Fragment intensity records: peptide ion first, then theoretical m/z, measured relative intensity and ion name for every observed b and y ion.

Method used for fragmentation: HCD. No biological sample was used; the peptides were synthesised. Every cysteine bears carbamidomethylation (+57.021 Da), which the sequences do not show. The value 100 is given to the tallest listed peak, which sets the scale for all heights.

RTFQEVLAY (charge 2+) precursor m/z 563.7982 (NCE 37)
1. [182.081, 60.35] = y1
2. [253.118, 22.30] = y2
3. [258.156, 1.08] = b2
4. [267.145, 5.81] = b4^2
5. [331.666, 8.09] = b5^2
6. [366.202, 0.78] = y3
7. [381.201, 0.65] = b6^2
8. [405.224, 6.96] = b3
9. [533.283, 14.99] = b4
10. [662.326, 100.00] = b5
11. [761.394, 72.31] = b6
12. [874.478, 41.33] = b7
13. [945.515, 14.18] = b8

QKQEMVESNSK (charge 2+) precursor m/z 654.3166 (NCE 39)
1. [147.113, 100.00] = y1
2. [590.287, 3.17] = y10^2
3. [645.302, 5.03] = b5
4. [794.371, 20.21] = y7
5. [923.414, 40.67] = y8
6. [1051.472, 31.35] = y9
7. [1161.521, 10.28] = b10
8. [1179.567, 13.50] = y10

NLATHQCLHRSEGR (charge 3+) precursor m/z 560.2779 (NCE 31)
1. [175.119, 3.57] = y1
2. [228.134, 19.62] = b2
3. [232.140, 3.59] = y2
4. [299.171, 10.12] = b3
5. [302.662, 1.92] = y5^2
6. [371.191, 3.71] = y6^2
7. [400.219, 2.38] = b4
8. [448.215, 2.30] = y4
9. [507.749, 6.73] = y8^2
10. [571.778, 12.07] = y9^2
11. [640.307, 31.62] = y10^2
12. [690.831, 54.25] = y11^2
13. [726.350, 100.00] = y12^2

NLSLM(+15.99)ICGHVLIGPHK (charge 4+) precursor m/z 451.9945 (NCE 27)
1. [147.113, 20.70] = y1
2. [191.116, 30.74] = y3^2
3. [228.134, 34.74] = b2
4. [284.172, 7.45] = y2
5. [410.897, 11.85] = y11^3
6. [428.250, 11.32] = b4
7. [438.246, 42.11] = y4
8. [459.909, 11.57] = y12^3
9. [479.285, 9.71] = y9^2
10. [497.604, 13.27] = y13^3
11. [551.330, 28.30] = y5
12. [559.300, 74.80] = y10^2
13. [564.309, 8.03] = y15^3
14. [575.286, 10.52] = b5
15. [615.842, 66.80] = y11^2
16. [664.414, 27.32] = y6
17. [689.360, 100.00] = y12^2
18. [763.482, 11.92] = y7
19. [789.418, 8.84] = y14^2
20. [900.541, 7.25] = y8
21. [1117.594, 8.09] = y10

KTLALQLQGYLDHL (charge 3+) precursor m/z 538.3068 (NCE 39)
1. [132.102, 2.33] = y1
2. [207.639, 0.96] = b4^2
3. [230.150, 6.92] = b2
4. [264.181, 4.69] = b5^2
5. [269.161, 100.00] = y2
6. [328.211, 4.32] = b6^2
7. [330.671, 1.81] = y5^2
8. [343.234, 10.07] = b3
9. [384.188, 59.13] = y3
10. [414.271, 66.60] = b4
11. [497.272, 32.28] = y4
12. [527.355, 69.09] = b5
13. [655.414, 43.29] = b6
14. [660.335, 11.22] = y5
15. [717.357, 46.36] = y6
16. [768.498, 7.90] = b7
17. [845.415, 5.04] = y7
18. [953.578, 0.83] = b9
19. [958.499, 5.65] = y8

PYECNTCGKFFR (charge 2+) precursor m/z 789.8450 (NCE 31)
1. [175.119, 63.67] = y1
2. [261.123, 76.07] = b2
3. [322.187, 18.44] = y2
4. [390.166, 50.59] = b3
5. [469.256, 39.87] = y3
6. [515.250, 10.80] = y8^2
7. [550.197, 12.99] = b4
8. [595.266, 42.63] = y9^2
9. [654.372, 23.54] = y5
10. [659.787, 48.61] = y10^2
11. [741.319, 68.16] = y11^2
12. [814.403, 60.64] = y6
13. [915.451, 53.08] = y7
14. [1029.493, 52.73] = y8
15. [1189.524, 92.87] = y9
16. [1318.567, 100.00] = y10
17. [1481.630, 33.33] = y11

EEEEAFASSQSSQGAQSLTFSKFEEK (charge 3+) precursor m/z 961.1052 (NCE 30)
1. [147.113, 5.76] = y1
2. [259.092, 91.60] = b2
3. [276.155, 23.56] = y2
4. [388.135, 23.41] = b3
5. [405.198, 8.07] = y3
6. [517.178, 7.40] = b4
7. [552.266, 44.70] = y4
8. [588.215, 21.56] = b5
9. [680.361, 9.88] = y5
10. [767.393, 42.29] = y6
11. [843.920, 12.37] = y15^2
12. [887.436, 33.57] = y16^2
13. [914.462, 34.01] = y7
14. [994.982, 42.87] = y18^2
15. [1015.509, 50.83] = y8
16. [1038.498, 100.00] = y19^2
17. [1074.016, 98.29] = y20^2
18. [1128.594, 8.77] = y9
19. [1147.550, 67.72] = y21^2
20. [1183.069, 45.68] = y22^2
21. [1215.626, 33.03] = y10
22. [1343.684, 12.04] = y11
23. [1471.743, 41.38] = y13
24. [1686.833, 9.89] = y15

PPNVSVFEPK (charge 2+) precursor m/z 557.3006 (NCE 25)
1. [147.113, 3.16] = y1
2. [195.113, 2.47] = b2
3. [244.166, 100.00] = y2
4. [309.156, 4.44] = b3
5. [373.208, 2.58] = y3
6. [408.224, 8.12] = b4
7. [495.256, 3.15] = b5
8. [508.774, 74.95] = y9^2
9. [520.277, 4.63] = y4
10. [594.325, 7.75] = b6
11. [619.345, 1.42] = y5
12. [706.377, 14.49] = y6
13. [741.393, 6.62] = b7
14. [805.445, 5.74] = y7
15. [870.436, 81.69] = b8
16. [919.488, 9.92] = y8
17. [1016.541, 29.86] = y9

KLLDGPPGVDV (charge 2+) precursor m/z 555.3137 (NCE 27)
1. [118.086, 36.50] = y1
2. [233.113, 100.00] = y2
3. [242.186, 3.97] = b2
4. [312.689, 5.23] = b6^2
5. [332.182, 2.55] = y3
6. [355.270, 13.23] = b3
7. [361.216, 3.22] = b7^2
8. [389.727, 5.96] = b8^2
9. [439.261, 2.35] = b9^2
10. [470.297, 21.37] = b4
11. [486.256, 9.28] = y5
12. [496.774, 8.17] = b10^2
13. [527.319, 14.83] = b5
14. [583.309, 10.63] = y6
15. [624.372, 16.05] = b6
16. [640.330, 8.48] = y7
17. [721.424, 3.52] = b7
18. [755.357, 2.70] = y8
19. [778.446, 53.56] = b8
20. [868.441, 2.30] = y9
21. [877.514, 98.58] = b9
22. [992.541, 70.75] = b10

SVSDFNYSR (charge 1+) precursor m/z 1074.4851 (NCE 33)
1. [175.119, 19.23] = y1
2. [187.108, 7.51] = b2
3. [262.151, 3.56] = y2
4. [389.167, 5.38] = b4
5. [539.257, 5.94] = y4
6. [650.278, 4.46] = b6
7. [686.326, 100.00] = y5

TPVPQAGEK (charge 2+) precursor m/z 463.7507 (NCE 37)
1. [147.113, 16.13] = y1
2. [199.108, 34.38] = b2
3. [298.176, 7.32] = b3
4. [315.166, 14.32] = y6^2
5. [333.177, 7.21] = y3
6. [404.214, 20.24] = y4
7. [532.273, 5.20] = y5
8. [629.325, 100.00] = y6
9. [728.394, 10.74] = y7